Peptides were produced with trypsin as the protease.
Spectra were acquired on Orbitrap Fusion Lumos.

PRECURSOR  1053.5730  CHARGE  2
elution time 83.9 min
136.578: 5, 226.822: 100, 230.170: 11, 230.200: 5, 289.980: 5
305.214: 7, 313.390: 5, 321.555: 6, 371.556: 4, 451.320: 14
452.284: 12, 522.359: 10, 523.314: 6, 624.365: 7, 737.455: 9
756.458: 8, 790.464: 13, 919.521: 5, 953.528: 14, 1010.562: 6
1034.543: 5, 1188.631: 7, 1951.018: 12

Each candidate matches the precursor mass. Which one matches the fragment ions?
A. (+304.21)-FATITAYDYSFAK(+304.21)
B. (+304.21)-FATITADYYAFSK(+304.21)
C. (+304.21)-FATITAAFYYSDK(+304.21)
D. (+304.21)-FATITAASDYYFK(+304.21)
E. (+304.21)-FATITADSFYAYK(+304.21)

Choose A, (+304.21)-FATITAYDYSFAK(+304.21). The matched b and y ions number 9 for A, 7 for B, 5 for C, 5 for D and 5 for E.

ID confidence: very strong, 99%
Fragment matches: tag ion = 305.214; y1 = 451.320; b1 = 452.284; y2 = 522.359; b2 = 523.314; b3 = 624.365; b4 = 737.455; y4 = 756.458; y5 = 919.521; y6 = 1034.543